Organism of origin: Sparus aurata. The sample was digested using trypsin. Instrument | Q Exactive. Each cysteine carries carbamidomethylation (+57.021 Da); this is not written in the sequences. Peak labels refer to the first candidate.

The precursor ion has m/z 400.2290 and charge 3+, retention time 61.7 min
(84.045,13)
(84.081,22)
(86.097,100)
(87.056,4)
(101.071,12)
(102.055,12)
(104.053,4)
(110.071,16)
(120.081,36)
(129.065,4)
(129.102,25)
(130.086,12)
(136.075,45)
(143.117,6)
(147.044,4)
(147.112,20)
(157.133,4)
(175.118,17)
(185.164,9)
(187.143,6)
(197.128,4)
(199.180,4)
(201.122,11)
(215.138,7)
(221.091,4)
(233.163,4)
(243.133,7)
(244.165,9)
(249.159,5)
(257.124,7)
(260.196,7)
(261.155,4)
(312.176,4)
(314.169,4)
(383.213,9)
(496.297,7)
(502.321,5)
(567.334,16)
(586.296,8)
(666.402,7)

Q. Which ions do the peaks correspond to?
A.
175.118 → y(1)
312.176 → y(2)
383.213 → y(3)
496.297 → y(4)
567.334 → y(5)
666.402 → y(6)
221.091 → b(2)
129.065 → internal GA
257.124 → internal GAQ
84.045 → imm Q-17
86.097 → imm L/I
101.071 → imm Q
110.071 → imm H
136.075 → imm Y

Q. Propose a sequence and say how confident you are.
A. YGAQLVALAHR (0.99)

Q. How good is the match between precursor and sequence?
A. Calculated m/z 400.2279 implies an error of +2.8 ppm.

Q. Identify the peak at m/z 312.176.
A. m/z 312.176: y(2), the last 2 residues (HR), charge 1+.

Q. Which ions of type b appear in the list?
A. b2.

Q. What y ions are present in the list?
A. y1, y2, y3, y4, y5 and y6.